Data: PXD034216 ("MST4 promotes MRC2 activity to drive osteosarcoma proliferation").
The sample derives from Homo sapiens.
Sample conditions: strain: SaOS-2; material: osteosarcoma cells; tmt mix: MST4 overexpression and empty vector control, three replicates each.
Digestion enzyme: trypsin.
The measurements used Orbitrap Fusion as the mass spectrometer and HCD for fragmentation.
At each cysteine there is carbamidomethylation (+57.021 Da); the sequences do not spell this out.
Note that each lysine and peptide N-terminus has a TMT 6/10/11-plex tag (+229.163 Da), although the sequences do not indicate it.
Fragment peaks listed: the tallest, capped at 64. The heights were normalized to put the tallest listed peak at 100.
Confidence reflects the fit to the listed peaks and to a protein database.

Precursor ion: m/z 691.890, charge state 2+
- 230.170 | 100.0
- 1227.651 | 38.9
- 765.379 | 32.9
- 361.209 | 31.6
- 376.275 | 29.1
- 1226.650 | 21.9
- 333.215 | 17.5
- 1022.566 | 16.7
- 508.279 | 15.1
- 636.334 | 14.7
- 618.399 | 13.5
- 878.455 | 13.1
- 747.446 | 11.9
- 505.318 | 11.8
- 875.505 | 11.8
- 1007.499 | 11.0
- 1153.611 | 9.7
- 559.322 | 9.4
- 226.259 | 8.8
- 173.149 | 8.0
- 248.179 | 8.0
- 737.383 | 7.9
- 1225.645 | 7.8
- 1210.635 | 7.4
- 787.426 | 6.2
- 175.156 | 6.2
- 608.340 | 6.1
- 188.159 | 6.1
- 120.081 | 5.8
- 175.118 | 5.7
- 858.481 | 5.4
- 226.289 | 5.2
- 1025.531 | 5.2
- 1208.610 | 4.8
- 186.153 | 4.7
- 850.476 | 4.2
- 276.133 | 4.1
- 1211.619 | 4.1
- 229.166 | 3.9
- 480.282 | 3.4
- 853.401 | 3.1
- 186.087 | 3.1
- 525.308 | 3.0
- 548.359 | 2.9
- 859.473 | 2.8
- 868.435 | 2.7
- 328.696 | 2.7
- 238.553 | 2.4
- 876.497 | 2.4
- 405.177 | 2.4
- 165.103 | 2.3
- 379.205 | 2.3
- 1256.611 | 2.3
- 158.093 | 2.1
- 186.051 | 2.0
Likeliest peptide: MFQIEEK (confidence 0.60); MFIQEEK (confidence 0.15)
Measured neutral mass: 1381.765 Da
Marked peaks, assuming the first: 230.170 -> intact tag | 361.209 -> b1 | 376.275 -> y1 | 333.215 -> a1 | 1022.566 -> y6 | 508.279 -> b2 | 636.334 -> b3 | 878.455 -> b5 | 747.446 -> y4 | 505.318 -> y2 | 875.505 -> y5 | 1007.499 -> b6 | 608.340 -> a3 | 120.081 -> immonium F | 858.481 -> y5-NH3 | 480.282 -> a2